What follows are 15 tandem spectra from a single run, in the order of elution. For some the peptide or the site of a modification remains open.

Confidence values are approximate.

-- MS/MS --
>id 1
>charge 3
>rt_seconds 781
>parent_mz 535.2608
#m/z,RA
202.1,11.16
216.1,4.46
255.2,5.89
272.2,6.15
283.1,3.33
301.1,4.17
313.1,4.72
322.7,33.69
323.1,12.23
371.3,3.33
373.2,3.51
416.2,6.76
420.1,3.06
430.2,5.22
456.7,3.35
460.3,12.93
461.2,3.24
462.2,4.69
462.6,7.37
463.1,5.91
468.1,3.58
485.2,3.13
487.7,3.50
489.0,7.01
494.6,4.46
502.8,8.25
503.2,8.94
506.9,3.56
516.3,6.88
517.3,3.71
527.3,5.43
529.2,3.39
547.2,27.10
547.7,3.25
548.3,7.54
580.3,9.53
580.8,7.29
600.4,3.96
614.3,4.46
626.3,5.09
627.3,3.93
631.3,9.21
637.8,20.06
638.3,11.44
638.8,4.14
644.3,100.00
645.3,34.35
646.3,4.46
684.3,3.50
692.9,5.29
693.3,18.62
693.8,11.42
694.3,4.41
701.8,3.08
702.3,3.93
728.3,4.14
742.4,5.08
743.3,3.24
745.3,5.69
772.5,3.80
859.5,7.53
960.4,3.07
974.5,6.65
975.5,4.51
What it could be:
1) SNQN(deam)GKDSKPSSTPR | 95%
Molecular formula: C63H106N22O27; Explained intensity: 60%
Fragment ions: b2 at 202.1, y2-NH3 at 255.2, y2 at 272.2, b3-NH3 at 313.1, y6^2 at 322.7, y8^2 at 430.2, y4 at 460.3, y4 13C at 461.2, y9^2 at 487.7, y5 at 547.2, y11^2 at 580.3, y6-H2O at 626.3, y12^2 at 637.8, y6 at 644.3, y6 13C at 645.3, y13-NH3^2 or y13-H2O^2 at 693.3, y13^2 at 701.8, b7 at 745.3, y7 at 772.5, y8 at 859.5, b9 at 960.4, y9 at 974.5, y9 13C at 975.5

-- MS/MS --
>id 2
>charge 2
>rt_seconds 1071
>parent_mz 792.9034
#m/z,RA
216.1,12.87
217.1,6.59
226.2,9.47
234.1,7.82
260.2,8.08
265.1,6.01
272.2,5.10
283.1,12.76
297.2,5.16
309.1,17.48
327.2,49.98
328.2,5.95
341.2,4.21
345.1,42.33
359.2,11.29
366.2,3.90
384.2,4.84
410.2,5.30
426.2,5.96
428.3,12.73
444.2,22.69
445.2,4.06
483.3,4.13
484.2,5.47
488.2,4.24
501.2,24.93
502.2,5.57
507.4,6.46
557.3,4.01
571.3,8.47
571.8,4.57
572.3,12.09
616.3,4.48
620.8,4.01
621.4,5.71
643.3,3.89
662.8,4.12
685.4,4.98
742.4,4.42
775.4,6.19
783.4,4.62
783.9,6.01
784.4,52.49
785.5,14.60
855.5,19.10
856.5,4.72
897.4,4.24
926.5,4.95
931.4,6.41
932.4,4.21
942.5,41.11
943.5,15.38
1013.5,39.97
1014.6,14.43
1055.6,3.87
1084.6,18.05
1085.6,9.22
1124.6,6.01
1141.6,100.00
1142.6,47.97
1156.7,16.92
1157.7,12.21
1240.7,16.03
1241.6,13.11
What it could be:
1) (fo)-TSQVGAASAPAKESPR | 50%
2) TS(fo)QVGAASAPAKESPR | 35%
Fragment ions, taking the likeliest candidate: b2 at 217.1, y2 at 272.2, b3-H2O at 327.2, y3-H2O at 341.2, b3 at 345.1, y3 at 359.2, b4-H2O at 426.2, y8^2 at 428.3, b4 at 444.2, b4 13C at 445.2, b5-H2O at 483.3, b5-NH3 at 484.2, y4 at 488.2, b5 at 501.2, b5 13C at 502.2, y10^2 at 507.4, y12^2 at 571.3, b6 at 572.3, y5 at 616.3, y13^2 at 620.8, b7 at 643.3, b9-H2O at 783.4, precursor-H2O^2 at 783.9, y8 at 855.5, y8 13C at 856.5, y9 at 942.5, y9 13C at 943.5, y10 at 1013.5, y10 13C at 1014.6, y11 at 1084.6, y11 13C at 1085.6, y12-NH3 at 1124.6, y12 at 1141.6, y12 13C at 1142.6, y13 at 1240.7, y13 13C at 1241.6

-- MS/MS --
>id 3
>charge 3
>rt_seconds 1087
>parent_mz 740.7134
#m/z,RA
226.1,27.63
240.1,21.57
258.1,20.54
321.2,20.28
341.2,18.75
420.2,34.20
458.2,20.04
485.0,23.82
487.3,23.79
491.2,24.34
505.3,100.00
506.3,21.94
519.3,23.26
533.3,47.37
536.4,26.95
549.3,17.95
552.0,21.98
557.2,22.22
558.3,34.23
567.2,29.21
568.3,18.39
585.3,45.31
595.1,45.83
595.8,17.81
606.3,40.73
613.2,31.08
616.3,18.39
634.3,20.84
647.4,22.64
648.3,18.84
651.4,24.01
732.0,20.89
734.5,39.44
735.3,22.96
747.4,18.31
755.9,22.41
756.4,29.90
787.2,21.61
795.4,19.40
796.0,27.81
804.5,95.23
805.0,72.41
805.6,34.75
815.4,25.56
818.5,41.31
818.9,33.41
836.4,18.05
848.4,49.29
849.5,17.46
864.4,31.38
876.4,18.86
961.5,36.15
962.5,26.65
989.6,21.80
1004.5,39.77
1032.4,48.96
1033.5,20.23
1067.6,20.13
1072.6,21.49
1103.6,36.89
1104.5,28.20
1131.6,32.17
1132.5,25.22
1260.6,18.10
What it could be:
1) (fo)-SSTATHPPGPAVQLNKTPSSSK | 15%
2) SSTAT(fo)HPPGPAVQLNKTPSSSK | 15%
3) SSTATHPPGPAVQLNK(fo)TPSSSK | 10%
4) SS(fo)TATHPPGPAVQLNKTPSSSK | 10%
Fragment ions, taking the likeliest candidate: y3 at 321.2, b5-H2O at 458.2, y5-H2O at 487.3, y5 at 505.3, y5 13C at 506.3, b12-H2O^2 at 557.2, y11^2 at 595.1, y6 at 606.3, b6 at 613.2, y18^3 at 616.3, y7 at 734.5, y7 13C at 735.3, y15^2 at 755.9, y16-H2O^2 at 795.4, y16^2 at 804.5, a9 at 836.4, y8 at 848.4, y8 13C at 849.5, b9 at 864.4, y9 at 961.5, y9 13C at 962.5, b11 at 1032.4, b11 13C at 1033.5, b12 at 1131.6, b12 13C at 1132.5

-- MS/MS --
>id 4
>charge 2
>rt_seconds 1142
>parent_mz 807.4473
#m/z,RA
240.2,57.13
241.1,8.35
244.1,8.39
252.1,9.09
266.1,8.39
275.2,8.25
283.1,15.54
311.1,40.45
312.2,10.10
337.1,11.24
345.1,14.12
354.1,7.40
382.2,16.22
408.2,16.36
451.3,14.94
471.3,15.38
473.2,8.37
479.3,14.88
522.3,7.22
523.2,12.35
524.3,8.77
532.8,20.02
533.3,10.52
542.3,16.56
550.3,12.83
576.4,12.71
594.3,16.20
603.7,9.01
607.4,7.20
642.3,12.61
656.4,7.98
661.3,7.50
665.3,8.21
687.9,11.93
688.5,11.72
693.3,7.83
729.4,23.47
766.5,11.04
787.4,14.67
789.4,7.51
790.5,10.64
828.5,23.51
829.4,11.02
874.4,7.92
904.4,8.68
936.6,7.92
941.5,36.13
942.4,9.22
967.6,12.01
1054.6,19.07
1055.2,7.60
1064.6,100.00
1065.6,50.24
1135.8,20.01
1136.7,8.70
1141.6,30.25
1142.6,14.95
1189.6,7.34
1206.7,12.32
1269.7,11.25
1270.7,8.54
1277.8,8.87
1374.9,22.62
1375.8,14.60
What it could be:
1) KTDKSILVSPTGPS(fo)R | 50%
2) KTDKSILVSPT(fo)GPSR | 30%
Fragment ions, taking the likeliest candidate: b3 at 345.1, y9^2 at 471.3, b4 at 473.2, b5-H2O at 542.3, y6 at 642.3, b6-NH3 at 656.4, y13^2 at 693.3, y7 at 729.4, y8 at 828.5, y8 13C at 829.4, y9 at 941.5, y9 13C at 942.4, y10 at 1054.6, y11 at 1141.6, y11 13C at 1142.6, y12 at 1269.7, y12 13C at 1270.7

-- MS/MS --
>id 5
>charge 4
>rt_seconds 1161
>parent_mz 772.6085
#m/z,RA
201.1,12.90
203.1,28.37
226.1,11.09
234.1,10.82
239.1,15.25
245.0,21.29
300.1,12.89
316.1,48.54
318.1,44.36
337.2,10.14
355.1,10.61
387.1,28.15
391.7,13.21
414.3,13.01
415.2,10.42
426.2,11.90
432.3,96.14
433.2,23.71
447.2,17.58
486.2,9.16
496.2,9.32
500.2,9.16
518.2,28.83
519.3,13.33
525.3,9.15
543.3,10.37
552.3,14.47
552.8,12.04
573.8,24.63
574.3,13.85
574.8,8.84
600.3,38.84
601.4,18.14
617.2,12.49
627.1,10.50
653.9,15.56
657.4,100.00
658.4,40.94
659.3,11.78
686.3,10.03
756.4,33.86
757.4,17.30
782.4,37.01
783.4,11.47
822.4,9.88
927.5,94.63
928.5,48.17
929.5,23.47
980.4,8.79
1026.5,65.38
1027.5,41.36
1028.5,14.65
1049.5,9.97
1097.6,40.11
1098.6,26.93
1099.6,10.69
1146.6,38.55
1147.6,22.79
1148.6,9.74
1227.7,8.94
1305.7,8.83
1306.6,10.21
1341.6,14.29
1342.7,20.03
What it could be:
1) VAEPGAEATS(fo)STGEESGSEHPPAVPMHNKR | 10%
2) VAEPGAEATSS(fo)TGEESGSEHPPAVPMHNKR | 10%
3) VAEPGAEAT(fo)SSTGEESGSEHPPAVPMHNKR | 5%
Fragment ions, taking the likeliest candidate: b3 at 300.1, y6^2 at 391.7, b6 at 525.3, y10^2 at 573.8, y18^3 at 653.9, y6 at 782.4, y6 13C at 783.4, y15^2 at 822.4, y18^2 at 980.4, y9 at 1049.5, y10 at 1146.6, y10 13C at 1147.6

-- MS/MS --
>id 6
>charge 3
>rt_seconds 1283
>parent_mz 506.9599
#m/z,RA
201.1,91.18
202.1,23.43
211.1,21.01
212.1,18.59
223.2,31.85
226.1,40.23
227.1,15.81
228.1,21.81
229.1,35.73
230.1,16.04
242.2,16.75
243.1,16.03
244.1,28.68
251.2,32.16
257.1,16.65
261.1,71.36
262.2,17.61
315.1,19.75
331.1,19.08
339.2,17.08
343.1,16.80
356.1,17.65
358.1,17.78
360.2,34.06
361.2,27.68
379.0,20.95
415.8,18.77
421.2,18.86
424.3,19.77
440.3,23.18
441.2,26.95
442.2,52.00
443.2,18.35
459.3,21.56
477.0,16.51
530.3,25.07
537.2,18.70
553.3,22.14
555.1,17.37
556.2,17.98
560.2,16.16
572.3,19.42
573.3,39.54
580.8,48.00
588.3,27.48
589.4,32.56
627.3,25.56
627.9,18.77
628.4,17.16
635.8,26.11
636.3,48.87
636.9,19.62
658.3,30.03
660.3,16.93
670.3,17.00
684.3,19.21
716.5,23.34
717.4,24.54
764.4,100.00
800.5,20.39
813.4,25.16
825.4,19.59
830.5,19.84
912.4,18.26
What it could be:
1) SGVISGGASDLKAKAR with an M+2 precursor | 30%
Fragment ions: b3-H2O at 226.1, b3 at 244.1, b8^2 at 315.1, b4-H2O at 339.2, b12^2 or y11^2 at 537.2, y5 at 573.3, y12^2 at 580.8, b14^2 at 636.3, b9 at 716.5

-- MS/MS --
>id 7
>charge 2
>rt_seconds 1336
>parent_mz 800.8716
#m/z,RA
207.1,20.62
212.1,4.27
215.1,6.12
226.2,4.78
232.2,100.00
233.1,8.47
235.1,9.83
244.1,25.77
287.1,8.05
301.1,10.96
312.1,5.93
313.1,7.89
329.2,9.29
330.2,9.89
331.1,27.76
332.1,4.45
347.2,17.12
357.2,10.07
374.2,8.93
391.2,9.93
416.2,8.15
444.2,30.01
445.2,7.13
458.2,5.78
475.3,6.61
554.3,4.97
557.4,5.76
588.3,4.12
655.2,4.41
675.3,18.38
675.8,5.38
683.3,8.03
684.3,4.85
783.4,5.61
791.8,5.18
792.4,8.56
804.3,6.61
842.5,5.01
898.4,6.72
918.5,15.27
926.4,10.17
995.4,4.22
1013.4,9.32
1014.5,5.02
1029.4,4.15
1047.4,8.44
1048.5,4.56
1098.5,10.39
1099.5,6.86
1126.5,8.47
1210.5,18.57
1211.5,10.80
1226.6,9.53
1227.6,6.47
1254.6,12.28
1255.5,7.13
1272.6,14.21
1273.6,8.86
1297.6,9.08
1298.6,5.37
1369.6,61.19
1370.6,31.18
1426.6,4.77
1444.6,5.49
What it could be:
1) SFRYENESLQN(deam)GR | 99%
Molecular formula: C67H101N21O25; Explained intensity: 66%
Fragment ions: a2 at 207.1, y2-NH3 at 215.1, y2 at 232.2, b2 at 235.1, y3-H2O at 329.2, y3-NH3 at 330.2, y3 at 347.2, b3-NH3 at 374.2, b3 at 391.2, y4-NH3 at 458.2, y4 at 475.3, b4 at 554.3, y5 at 588.3, a5 at 655.2, y6 at 675.3, b5 at 683.3, precursor-H2O^2 at 791.8, y7 at 804.3, a7 at 898.4, y8 at 918.5, b7 at 926.4, b8-H2O at 995.4, b8 at 1013.4, b8 13C at 1014.5, y9-H2O at 1029.4, y9 at 1047.4, y9 13C at 1048.5, a9 at 1098.5, b9 at 1126.5, y10 at 1210.5, y10 13C at 1211.5, a10 at 1226.6, b10 at 1254.6, b10 13C at 1255.5, b11 at 1369.6, b11 13C at 1370.6, b12 at 1426.6

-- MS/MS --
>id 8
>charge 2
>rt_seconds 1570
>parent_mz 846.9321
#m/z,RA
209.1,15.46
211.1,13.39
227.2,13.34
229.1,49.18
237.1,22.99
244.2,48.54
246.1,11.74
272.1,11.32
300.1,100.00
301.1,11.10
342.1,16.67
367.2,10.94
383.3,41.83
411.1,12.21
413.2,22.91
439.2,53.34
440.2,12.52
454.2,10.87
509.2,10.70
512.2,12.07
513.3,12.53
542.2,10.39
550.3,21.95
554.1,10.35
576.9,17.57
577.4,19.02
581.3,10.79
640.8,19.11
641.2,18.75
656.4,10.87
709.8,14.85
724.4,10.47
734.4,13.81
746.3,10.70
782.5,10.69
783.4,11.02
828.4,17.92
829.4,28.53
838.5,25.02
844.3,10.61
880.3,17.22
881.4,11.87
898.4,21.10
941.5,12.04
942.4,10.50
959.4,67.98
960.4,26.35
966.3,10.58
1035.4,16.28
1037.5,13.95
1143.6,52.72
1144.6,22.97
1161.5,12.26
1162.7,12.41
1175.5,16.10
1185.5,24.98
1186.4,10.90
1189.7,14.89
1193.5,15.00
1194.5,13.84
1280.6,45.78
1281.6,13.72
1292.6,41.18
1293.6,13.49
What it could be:
1) (fo)-TVAIHSDVDASSVHVK | 60%
2) T(fo)VAIHSDVDASSVHVK | 30%
Fragment ions, taking the likeliest candidate: b2-H2O at 211.1, b2 at 229.1, y2 at 246.1, a3 at 272.1, b3 at 300.1, y3 at 383.3, b4 at 413.2, b5 at 550.3, y12^2 at 640.8, y6 at 656.4, b7-H2O at 734.4, y15^2 at 782.5, y9 at 941.5, b10 at 1037.5, y11 at 1143.6, y11 13C at 1144.6, b12-H2O at 1193.5, b12-H2O 13C at 1194.5, y12 at 1280.6, y12 13C at 1281.6, b13-H2O at 1292.6, b13-H2O 13C at 1293.6

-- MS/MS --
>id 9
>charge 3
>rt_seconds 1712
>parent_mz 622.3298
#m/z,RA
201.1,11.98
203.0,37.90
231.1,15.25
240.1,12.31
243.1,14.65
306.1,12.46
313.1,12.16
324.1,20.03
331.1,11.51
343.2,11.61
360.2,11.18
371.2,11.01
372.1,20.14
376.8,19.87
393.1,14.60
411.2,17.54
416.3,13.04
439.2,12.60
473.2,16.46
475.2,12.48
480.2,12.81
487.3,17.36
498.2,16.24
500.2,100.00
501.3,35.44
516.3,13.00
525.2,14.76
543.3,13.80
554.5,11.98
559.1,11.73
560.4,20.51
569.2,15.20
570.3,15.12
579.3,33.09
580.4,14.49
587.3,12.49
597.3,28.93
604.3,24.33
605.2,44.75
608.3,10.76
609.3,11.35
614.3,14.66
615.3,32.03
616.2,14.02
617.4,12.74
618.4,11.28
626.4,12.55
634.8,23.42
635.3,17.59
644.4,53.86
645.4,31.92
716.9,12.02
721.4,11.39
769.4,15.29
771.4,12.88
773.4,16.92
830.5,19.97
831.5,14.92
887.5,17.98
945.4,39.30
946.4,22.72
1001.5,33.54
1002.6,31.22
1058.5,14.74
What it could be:
1) SVHSSVPLLN(deam)SKDPIDR | 90%
Molecular formula: C80H133N23O28; Explained intensity: 42%
Fragment ions: b3-H2O at 306.1, b3 at 324.1, y6^2 at 372.1, b4-H2O at 393.1, b4 at 411.2, y8^2 at 473.2, b5-H2O at 480.2, b5 at 498.2, y4 at 500.2, y4 13C at 501.3, a6 at 569.2, b6-H2O at 579.3, b6-H2O 13C at 580.4, b6 at 597.3, y5 at 615.3, y5 13C at 616.2, y11^2 at 634.8, y14^2 at 771.4, y7 at 830.5, y8 at 945.4, y8 13C at 946.4, y9 at 1058.5

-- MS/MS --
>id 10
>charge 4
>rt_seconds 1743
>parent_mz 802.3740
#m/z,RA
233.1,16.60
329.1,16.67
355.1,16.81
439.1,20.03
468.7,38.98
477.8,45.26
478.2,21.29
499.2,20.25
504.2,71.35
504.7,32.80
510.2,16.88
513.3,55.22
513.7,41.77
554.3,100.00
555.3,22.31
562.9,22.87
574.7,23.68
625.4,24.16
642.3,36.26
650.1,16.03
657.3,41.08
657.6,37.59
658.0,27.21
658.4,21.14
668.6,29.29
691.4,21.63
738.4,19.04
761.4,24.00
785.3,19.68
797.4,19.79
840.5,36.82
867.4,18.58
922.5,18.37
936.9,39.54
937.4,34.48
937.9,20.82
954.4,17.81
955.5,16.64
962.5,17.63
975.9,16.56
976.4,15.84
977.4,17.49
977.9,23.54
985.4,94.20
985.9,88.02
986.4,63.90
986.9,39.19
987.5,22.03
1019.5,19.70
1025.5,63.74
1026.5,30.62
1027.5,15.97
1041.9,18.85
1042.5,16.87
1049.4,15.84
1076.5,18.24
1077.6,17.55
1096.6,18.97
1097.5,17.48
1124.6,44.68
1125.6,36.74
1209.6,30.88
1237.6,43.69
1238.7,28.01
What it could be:
1) AHREMLESAVLPPEDMSQSGPSGSHPQGPR plus a sodium ion in place of a proton (+21.982 Da), site not determined | 90%
Fragment ions: y3 at 329.1, y4-H2O at 439.1, b8^2 at 477.8, y15^3 at 504.2, y10^2 at 510.2, b9^2 at 513.3, y5 at 554.3, y5 13C at 555.3, b10^2 at 562.9, b5 at 625.4, y19^3 at 657.6, y6 at 691.4, b6 at 738.4, y7-NH3 at 761.4, b7 at 867.4, y9 at 922.5, y18^2 at 936.9, b8 at 954.4, y19^2 at 985.4, y10 at 1019.5, b9 at 1025.5, b9 13C at 1026.5, y20^2 at 1041.9, y11 at 1076.5, b10 at 1124.6, b10 13C at 1125.6, b11 at 1237.6, b11 13C at 1238.7

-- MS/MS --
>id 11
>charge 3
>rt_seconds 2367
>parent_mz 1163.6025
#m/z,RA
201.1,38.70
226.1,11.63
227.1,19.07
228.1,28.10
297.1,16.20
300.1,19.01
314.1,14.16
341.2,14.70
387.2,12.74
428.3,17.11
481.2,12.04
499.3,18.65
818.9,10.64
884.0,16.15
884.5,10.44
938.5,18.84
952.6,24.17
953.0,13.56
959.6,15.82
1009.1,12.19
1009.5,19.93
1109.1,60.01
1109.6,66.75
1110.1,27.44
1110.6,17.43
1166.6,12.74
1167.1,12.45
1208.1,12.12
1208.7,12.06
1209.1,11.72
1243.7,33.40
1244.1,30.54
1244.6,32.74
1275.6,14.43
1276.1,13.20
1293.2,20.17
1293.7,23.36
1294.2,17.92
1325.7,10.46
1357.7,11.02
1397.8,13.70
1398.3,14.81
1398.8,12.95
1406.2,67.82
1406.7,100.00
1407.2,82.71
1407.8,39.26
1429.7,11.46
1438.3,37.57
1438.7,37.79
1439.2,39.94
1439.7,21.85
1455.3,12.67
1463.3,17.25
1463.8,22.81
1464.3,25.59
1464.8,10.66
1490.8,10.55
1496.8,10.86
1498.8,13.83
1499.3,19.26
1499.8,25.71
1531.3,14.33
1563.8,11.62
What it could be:
1) SLVQANPEVAM(ox)DSIIHMTQHISPTQRAEVIR with an M+1 precursor | 95%
Molecular formula: C148H247N45O48S2; Explained intensity: 29%
Fragment ions: b2 at 201.1, b3 at 300.1, y3 at 387.2, b4 at 428.3, b5-H2O at 481.2, b5 at 499.3, y15^2 or y23^3 at 884.0, b9 at 938.5, y16^2 at 952.6, y17^2 at 1009.1, b10 at 1009.5, y19^2 at 1109.1, y20^2 or b21^2 at 1166.6, y22^2 at 1275.6, y12 at 1406.7, y25^2 at 1438.3

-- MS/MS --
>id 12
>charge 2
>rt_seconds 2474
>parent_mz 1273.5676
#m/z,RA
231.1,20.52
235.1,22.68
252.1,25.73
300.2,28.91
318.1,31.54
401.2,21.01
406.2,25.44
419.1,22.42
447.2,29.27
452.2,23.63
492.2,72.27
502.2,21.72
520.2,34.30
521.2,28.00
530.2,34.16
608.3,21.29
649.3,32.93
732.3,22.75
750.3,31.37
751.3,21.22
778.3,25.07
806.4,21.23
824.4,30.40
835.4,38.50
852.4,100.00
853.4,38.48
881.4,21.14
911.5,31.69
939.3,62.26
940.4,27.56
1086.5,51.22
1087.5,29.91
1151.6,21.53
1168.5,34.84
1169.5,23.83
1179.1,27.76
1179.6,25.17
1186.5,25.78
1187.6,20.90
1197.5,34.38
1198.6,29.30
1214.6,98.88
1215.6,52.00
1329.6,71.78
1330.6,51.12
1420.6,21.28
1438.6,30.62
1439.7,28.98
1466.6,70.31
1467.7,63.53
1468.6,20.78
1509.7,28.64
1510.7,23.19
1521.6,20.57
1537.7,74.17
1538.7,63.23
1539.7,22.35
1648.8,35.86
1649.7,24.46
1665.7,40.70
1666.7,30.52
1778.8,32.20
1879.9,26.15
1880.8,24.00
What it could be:
1) AMTDTFTLQAHDQFSPFSS(fo)SSGR | 55%
2) AMTDTFTLQAHDQFSPFSSS(fo)SGR | 10%
3) AMTDTFTLQAHDQFSPFSSSS(fo)GR | 10%
4) AMTDTFTLQAHDQFSPFS(fo)SSSGR | 10%
Fragment ions, taking the likeliest candidate: b4-H2O at 401.2, y4 at 406.2, b4 at 419.1, a5 at 492.2, b5-H2O at 502.2, b5 at 520.2, y5 at 521.2, y6 at 608.3, b6-H2O at 649.3, b7-H2O at 750.3, y8-NH3 at 835.4, y8 at 852.4, y8 13C at 853.4, b8 at 881.4, y9 at 939.3, y9 13C at 940.4, y10 at 1086.5, y10 13C at 1087.5, b22^2 at 1186.5, y11 at 1214.6, y11 13C at 1215.6, y12 at 1329.6, y12 13C at 1330.6, y13 at 1466.6, y13 13C at 1467.7, y14 at 1537.7, y14 13C at 1538.7, y15-NH3 at 1648.8, y15-NH3 13C at 1649.7, y15 at 1665.7, y15 13C at 1666.7, y16 at 1778.8, y17 at 1879.9, y17 13C at 1880.8

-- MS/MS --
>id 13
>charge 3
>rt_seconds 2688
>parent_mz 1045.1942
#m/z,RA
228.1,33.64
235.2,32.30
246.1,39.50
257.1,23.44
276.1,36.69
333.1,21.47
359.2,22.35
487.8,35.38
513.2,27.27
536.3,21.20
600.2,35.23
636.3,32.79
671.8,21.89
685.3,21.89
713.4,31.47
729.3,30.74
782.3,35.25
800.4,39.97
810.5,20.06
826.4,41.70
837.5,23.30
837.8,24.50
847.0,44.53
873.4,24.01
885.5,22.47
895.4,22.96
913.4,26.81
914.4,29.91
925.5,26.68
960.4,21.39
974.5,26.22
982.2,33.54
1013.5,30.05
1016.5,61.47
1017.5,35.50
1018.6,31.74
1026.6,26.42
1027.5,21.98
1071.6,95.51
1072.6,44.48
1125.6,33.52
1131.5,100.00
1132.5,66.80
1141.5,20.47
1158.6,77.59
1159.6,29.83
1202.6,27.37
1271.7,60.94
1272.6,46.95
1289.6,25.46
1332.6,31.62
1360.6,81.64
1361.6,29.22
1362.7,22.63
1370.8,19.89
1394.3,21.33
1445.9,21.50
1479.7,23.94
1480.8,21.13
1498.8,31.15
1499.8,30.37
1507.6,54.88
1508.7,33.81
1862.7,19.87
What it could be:
1) SGEGMGIRLDN(deam)ASAFQGAVISPHYDSLLVK | 85%
Molecular formula: C137H217N37O45S; Explained intensity: 63%
Fragment ions: y2-H2O at 228.1, y2 at 246.1, b3-NH3 at 257.1, y3 at 359.2, y8^2 at 487.8, y9^2 at 536.3, b14-H2O^2 at 671.8, y7 at 837.5, b17-H2O^2 at 837.8, b17^2 at 847.0, a9 or b18-H2O^2 at 873.4, y17-NH3^2 or y17-H2O^2 at 914.4, y8 at 974.5, b10 at 1016.5, b10 13C at 1017.5, y9 at 1071.6, y9 13C at 1072.6, b11 at 1131.5, b11 13C at 1132.5, y10 at 1158.6, y10 13C at 1159.6, b12 at 1202.6, y11 at 1271.7, y11 13C at 1272.6, b13 at 1289.6, a14 at 1332.6, b14 at 1360.6, b14 13C at 1361.6, y12 at 1370.8, a15 at 1479.7, y14 at 1498.8, y14 13C at 1499.8, b15 at 1507.6, b15 13C at 1508.7, b19 at 1862.7

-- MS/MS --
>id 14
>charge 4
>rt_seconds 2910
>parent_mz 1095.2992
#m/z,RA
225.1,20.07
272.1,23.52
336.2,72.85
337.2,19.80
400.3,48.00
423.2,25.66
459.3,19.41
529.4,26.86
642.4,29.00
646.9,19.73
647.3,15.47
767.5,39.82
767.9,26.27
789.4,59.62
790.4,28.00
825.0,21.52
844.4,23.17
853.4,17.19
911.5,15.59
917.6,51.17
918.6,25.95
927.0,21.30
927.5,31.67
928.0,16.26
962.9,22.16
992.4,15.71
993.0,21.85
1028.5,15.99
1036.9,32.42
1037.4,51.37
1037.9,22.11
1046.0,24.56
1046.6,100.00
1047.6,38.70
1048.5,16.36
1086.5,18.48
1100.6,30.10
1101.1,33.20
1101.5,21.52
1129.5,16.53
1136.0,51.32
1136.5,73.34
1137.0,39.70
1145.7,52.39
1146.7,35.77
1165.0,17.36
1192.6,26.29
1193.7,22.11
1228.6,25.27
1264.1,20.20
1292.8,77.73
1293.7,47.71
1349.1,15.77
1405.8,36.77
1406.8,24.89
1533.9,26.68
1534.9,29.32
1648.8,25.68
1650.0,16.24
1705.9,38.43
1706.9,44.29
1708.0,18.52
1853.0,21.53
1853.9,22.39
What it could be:
1) VVHSYEELEENYTRAYSEALAAFGN(deam)GALFVEKFIEKPR | 90%
Molecular formula: C200H297N49O62; Explained intensity: 73%
Fragment ions: y2 at 272.1, b3 at 336.2, y3 at 400.3, b4 at 423.2, y7^2 at 459.3, y4 at 529.4, y5 at 642.4, y10^2 at 646.9, y13^2 at 767.5, y6 at 789.4, y6 13C at 790.4, y14^2 at 825.0, b7 at 844.4, y15^2 or y23^3 at 853.4, y7 at 917.6, y7 13C at 918.6, y16^2 at 927.5, y26^3 or y17^2 at 962.9, b16^2 at 993.0, y8-H2O at 1028.5, y19-NH3^2 or y19-H2O^2 at 1046.0, y8 at 1046.6, y8 13C at 1047.6, b9 at 1086.5, b18^2 at 1100.6, b19^2 at 1136.5, y9 at 1145.7, y9 13C at 1146.7, b20^2 at 1192.6, b22^2 at 1264.1, y10 at 1292.8, y10 13C at 1293.7, y11 at 1405.8, y11 13C at 1406.8, y13 at 1533.9, b28-H2O^2 at 1534.9, y14 at 1648.8, y14 13C at 1650.0, y15 at 1705.9, y15 13C at 1706.9, y16 at 1853.0, y16 13C at 1853.9

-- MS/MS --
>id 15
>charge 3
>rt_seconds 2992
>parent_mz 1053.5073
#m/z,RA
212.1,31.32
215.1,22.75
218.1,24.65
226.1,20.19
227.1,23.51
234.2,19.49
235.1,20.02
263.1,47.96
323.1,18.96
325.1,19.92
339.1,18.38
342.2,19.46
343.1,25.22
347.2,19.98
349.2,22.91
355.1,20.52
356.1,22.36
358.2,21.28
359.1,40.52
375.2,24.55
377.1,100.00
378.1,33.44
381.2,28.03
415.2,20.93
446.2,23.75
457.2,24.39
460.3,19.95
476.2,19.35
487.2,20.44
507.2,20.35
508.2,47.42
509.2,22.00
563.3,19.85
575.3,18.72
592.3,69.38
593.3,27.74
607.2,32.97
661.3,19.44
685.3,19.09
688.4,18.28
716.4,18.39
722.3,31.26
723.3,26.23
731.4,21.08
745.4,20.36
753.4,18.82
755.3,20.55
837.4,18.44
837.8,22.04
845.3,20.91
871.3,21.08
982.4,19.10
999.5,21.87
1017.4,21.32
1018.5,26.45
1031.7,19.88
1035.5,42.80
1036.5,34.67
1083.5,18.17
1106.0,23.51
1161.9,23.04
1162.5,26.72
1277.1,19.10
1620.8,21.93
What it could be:
1) (fo)-AYNMVDIIHSVVDEREFFEIMPNYAK | 90%
Molecular formula: C143H212N34O43S2; Explained intensity: 40%
Fragment ions: y2 at 218.1, a2 at 235.1, b2 at 263.1, a3 at 349.2, b3-H2O at 359.1, b3 at 377.1, b3 13C at 378.1, y3 at 381.2, b4 at 508.2, y5-NH3 at 575.3, y5 at 592.3, y5 13C at 593.3, b5 at 607.2, b6 at 722.3, y6 at 723.3, y13^2 at 837.8, y18^2 at 1106.0, b19^2 at 1161.9, y21^2 at 1277.1

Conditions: Species: Homo sapiens. Streptavidin-agarose affinity purification of biotinylated proteins from one 15 cm dish; on-bead tryptic digestion; LC-MS/MS on LTQ Orbitrap with 45 or 60 min gradients; MaxQuant analysis. Conditions of this sample: strain: HEK293A; material: cells; genotype: co-transfected NTD-RRP1B and CTD-PP1g split TurboID; treatment: biotin labeling; time: 4 h biotin labeling; extract: streptavidin affinity purification, on-bead digestion. Digestion: trypsin. The mass spectrometer used was LTQ Orbitrap, with HCD as the fragmentation method. Fragment masses are of low resolution, good to about 0.5 m/z.